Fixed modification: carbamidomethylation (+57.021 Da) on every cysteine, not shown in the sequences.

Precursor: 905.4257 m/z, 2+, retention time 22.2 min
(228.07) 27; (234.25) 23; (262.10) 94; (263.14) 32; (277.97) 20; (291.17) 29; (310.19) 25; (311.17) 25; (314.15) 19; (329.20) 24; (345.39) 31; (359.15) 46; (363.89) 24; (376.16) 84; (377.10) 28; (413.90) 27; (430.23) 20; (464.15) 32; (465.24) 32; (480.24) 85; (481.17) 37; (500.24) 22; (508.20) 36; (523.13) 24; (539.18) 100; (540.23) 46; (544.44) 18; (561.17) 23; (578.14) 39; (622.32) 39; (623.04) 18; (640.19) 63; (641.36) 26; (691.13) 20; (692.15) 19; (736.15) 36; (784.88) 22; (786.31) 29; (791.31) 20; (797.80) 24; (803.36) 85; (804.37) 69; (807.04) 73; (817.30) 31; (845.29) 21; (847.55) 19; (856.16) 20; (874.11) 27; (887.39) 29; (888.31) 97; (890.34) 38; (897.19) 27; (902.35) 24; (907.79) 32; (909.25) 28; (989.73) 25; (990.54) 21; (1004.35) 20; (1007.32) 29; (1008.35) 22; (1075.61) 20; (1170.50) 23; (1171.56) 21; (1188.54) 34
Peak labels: y(2) (262.10), b(3) (314.15), y(3) (376.16), y(3)+i (377.10), a(5) (480.24), b(5) (508.20), y(4) (539.18), y(4)+i (540.23), b(6) (622.32), y(5) (640.19), y(5)+i (641.36), b(7) (736.15), y(6)-NH3 (786.31), y(6) (803.36), b(9)-H2O (890.34), y(7) (902.35), b(10) (1007.32), b(10)+i (1008.35), b(11) (1170.50), b(11)+i (1171.56), y(10) (1188.54)
Candidate: VVDGHNNATVYTYNDK, almost certain, 99%
Calculated monoisotopic mass: 1808.8329 Da
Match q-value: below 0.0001
Protein's organism: Bacillus subtilis
Order not shown by the fragments: V1-D3, G4-H5, A8-T9, D15-K16

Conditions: The sample derives from Bacillus subtilis subsp. subtilis NCIB 3610 = ATCC 6051 = DSM 10. Experimental condition: strain: NCIB 3610; material: pellicle biofilm cells; time: 28 h. Digest: trypsin. Dissociation method: HCD. The fragment scans are low resolution (about ±0.5 m/z).